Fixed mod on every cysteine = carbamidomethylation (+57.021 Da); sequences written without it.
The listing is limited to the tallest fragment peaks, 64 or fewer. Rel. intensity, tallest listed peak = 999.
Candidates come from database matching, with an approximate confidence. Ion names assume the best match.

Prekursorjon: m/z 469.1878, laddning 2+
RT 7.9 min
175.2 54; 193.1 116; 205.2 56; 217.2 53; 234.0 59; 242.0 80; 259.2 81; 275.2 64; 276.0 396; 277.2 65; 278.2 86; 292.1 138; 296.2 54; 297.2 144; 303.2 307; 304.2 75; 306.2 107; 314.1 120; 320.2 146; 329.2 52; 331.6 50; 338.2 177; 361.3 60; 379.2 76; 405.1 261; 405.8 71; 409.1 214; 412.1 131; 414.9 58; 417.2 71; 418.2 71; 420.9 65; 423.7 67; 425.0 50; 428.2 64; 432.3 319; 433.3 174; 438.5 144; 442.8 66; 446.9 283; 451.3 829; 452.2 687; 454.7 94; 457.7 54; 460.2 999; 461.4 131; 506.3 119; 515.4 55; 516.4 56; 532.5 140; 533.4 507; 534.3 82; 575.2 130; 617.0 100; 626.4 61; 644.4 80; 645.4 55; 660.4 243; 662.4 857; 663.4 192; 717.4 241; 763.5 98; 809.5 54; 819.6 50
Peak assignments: 460.2 precursor-H2O^2, 662.4 y5, 533.4 y4, 276.0 b2, 432.3 y3, 303.2 y2, 405.1 b3, 663.4 y5 13C, 506.3 b4, 534.3 y4 13C, 516.4 y4-NH3, 175.2 y1
Potential peptides:
1. DCETEQR (99%)
Modifications: only the fixed ones
Formula: C34H56N12O17S
Monoisotopic mass: 936.3607 Da
Precursor mass error: +0.4 ppm
Intensity explained: 39%
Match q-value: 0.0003
Measured neutral mass: 936.361 Da

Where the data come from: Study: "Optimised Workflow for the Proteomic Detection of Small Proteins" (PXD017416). organism=Bacillus subtilis subsp. subtilis str. 168. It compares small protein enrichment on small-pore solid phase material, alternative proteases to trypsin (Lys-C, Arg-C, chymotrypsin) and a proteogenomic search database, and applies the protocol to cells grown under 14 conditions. Peptides were produced with trypsin as the protease. Peptides were fragmented with CID. Fragment masses are of low resolution, good to about 0.5 m/z.